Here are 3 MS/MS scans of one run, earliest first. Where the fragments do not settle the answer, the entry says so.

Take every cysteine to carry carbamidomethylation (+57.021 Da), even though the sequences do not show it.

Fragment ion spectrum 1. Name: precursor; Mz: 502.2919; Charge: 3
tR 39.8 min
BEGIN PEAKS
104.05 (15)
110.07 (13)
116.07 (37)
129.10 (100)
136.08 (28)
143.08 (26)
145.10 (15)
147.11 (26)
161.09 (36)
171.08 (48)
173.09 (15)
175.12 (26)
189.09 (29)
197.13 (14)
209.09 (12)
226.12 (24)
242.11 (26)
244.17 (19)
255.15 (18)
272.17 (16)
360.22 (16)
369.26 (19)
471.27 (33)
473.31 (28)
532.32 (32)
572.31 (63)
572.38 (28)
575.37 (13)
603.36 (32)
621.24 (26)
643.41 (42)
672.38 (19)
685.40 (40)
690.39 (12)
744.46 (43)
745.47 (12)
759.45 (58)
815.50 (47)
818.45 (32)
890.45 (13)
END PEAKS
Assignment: RVLYASQLTAQPR with an M+2 precursor, 90%
Intensity explained: 33%; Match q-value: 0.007; Protein's organism: Dicentrarchus labrax
Peak identities: 175.12 (y1) | 272.17 (y2) | 471.27 (y4) | 572.31 (y5) | 685.40 (y6) | 369.26 (b3) | 532.32 (b4) | 603.36 (b5) | 690.39 (b6) | 818.45 (b7) | 255.15 (y2-17) | 672.38 (b6-18) | 575.37 (a5) | 136.08 (Imm-Y)

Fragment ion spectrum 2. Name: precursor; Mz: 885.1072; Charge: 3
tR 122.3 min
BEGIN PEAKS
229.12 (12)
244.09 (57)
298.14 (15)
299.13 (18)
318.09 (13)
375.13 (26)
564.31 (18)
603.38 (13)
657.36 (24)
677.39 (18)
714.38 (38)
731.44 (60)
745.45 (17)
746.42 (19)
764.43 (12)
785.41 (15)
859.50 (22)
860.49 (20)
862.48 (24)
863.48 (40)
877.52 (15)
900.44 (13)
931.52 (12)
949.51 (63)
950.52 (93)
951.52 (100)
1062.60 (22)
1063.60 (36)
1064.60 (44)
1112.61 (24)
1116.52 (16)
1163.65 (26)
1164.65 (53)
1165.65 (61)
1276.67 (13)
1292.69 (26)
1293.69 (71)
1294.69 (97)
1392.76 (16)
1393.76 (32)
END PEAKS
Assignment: HVVEVLSLLSDDVETDDAGPGENLK with an M+2 precursor, 90%
Intensity explained: 16%; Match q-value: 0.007; Protein's organism: Dicentrarchus labrax
Peak identities: 657.36 (y6) | 714.38 (y7) | 785.41 (y8) | 900.44 (y9) | 1116.52 (y11) | 564.31 (b5) | 677.39 (b6) | 764.43 (b7) | 877.52 (b8) | 746.42 (b7-18) | 859.50 (b8-18)

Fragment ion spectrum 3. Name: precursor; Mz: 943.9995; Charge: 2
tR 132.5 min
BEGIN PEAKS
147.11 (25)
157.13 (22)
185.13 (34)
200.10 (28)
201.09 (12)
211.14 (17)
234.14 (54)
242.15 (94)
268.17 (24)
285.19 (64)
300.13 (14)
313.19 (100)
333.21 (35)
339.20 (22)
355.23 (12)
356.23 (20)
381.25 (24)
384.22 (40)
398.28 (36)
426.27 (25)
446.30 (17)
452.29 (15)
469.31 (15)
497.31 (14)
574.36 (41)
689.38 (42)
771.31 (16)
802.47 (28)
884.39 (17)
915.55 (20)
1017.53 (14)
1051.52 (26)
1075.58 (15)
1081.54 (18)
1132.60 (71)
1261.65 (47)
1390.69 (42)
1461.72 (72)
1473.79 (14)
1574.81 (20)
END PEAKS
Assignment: LAGALAEEGCLLDQIVSK, 75%; anything else, 25%
Peak identities: 147.11 (y1) | 234.14 (y2) | 333.21 (y3) | 446.30 (y4) | 574.36 (y5) | 689.38 (y6) | 802.47 (y7) | 915.55 (y8) | 1075.58 (y9) | 1132.60 (y10) | 1261.65 (y11) | 1390.69 (y12) | 1461.72 (y13) | 1574.81 (y14) | 185.13 (b2) | 242.15 (b3) | 313.19 (b4) | 426.27 (b5) | 497.31 (b6) | 157.13 (a2) | 285.19 (a4) | 398.28 (a5) | 469.31 (a6) | 200.10 (internal AGA) | 201.09 (internal AE)

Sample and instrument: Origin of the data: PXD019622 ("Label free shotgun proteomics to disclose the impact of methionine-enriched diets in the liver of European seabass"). Sample organism: Dicentrarchus labrax. European seabass juveniles were fed plant-based diets with four dietary methionine levels (0.77%, 1%, 1.36% and 1.66% w/w; 1% is the reference diet) for 85 days in triplicate tanks. Liver proteomes of three fish per tank (nine per diet) were compared by label-free shotgun proteomics to assess the hepatic response to methionine supplementation. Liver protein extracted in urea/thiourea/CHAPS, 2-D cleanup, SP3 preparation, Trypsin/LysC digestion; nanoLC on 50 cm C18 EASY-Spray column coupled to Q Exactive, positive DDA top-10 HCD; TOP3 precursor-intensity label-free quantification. The sample: material: liver; time: 85 days of feeding. Proteolytic enzyme: trypsin. Which instrument? Q Exactive.